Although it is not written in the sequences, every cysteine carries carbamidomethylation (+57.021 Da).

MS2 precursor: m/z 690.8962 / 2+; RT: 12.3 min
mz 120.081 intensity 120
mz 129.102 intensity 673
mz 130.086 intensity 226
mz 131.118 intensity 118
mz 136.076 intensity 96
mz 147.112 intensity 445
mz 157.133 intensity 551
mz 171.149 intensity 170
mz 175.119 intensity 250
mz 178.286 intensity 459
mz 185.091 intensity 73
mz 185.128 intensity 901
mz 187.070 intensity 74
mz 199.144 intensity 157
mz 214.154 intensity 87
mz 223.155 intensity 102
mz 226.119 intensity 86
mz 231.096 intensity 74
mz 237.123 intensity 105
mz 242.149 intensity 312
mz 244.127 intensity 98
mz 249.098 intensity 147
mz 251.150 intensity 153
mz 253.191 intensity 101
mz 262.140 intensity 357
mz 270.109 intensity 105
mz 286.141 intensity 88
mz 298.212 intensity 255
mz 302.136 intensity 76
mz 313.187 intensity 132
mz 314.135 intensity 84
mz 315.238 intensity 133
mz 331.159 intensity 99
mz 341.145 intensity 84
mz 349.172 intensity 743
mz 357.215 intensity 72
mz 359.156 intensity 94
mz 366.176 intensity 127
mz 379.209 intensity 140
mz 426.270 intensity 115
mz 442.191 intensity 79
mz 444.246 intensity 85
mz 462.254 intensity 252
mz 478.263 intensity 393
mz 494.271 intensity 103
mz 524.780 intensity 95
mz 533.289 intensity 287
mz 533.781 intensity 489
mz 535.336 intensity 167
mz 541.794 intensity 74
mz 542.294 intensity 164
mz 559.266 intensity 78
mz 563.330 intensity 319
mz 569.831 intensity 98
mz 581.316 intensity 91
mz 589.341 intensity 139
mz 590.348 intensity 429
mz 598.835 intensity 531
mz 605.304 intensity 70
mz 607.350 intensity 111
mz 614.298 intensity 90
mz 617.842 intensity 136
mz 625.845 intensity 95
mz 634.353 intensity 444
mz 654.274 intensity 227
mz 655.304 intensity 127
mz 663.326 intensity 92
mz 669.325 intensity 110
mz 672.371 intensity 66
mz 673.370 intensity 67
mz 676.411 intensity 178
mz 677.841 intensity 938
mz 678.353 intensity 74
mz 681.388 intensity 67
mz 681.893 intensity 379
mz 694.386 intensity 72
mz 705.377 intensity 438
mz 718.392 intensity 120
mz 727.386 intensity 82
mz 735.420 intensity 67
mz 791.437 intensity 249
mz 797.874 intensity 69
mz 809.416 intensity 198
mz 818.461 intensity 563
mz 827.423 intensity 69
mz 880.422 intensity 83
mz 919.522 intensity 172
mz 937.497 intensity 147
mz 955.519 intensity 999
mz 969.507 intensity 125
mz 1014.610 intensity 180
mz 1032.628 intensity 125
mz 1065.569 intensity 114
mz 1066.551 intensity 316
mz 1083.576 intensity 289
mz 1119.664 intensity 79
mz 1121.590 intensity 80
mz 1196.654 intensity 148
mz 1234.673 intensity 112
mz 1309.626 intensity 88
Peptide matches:
* IAIQHLDKISDK | 99%
Modifications: none; Calculated mass: 1379.7773 Da; Precursor error: +0.4 ppm; Explained intensity: 67%; From protein: T-complex protein 1 subunit epsilon (Cct5, P80316); Neutral mass: 1379.778 Da; Order taken from the database: none
Peak labels:
ion	m/z
y1-18	129.102
y1-17	130.086
y1	147.112
a2	157.133
b2	185.128
internal IQ-28	214.154
internal HL-28	223.155
internal IQ	242.149
y2-18	244.127
internal HL	251.150
y2	262.140
b3	298.212
internal AIQ	313.187
y3-18	331.159
y3	349.172
internal LDK	357.215
internal HLD	366.176
internal IQH	379.209
b4	426.270
y4-18	444.246
y4	462.254
y8(2+)	478.263
internal HLDK	494.271
y9-18(2+)	533.289
y9-17(2+)	533.781
a5	535.336
y9(2+)	542.294
b5	563.330
y5	590.348
y10(2+)	598.835
b11(2+)	617.842
y11-17(2+)	625.845
y11(2+)	634.353
b6	676.411
p-18(2+)	681.893
y6	705.377
b7	791.437
y7	818.461
y8-18	937.497
y8	955.519
b9-18	1014.610
b9	1032.628
y9-18	1065.569
y9-17	1066.551
y9	1083.576
y10	1196.654
b11	1234.673

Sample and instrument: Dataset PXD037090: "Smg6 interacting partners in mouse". Sampled organism(s): Mus musculus. The sample: material: chromatoid body from testis; genotype: Smg6 germ-cell conditional knockout (Ngn3-Cre); extract: DDX4 immunoprecipitation (chromatoid body isolation). The proteins were cleaved with trypsin. Instrument used: LTQ Orbitrap Elite. Fragmentation used: HCD.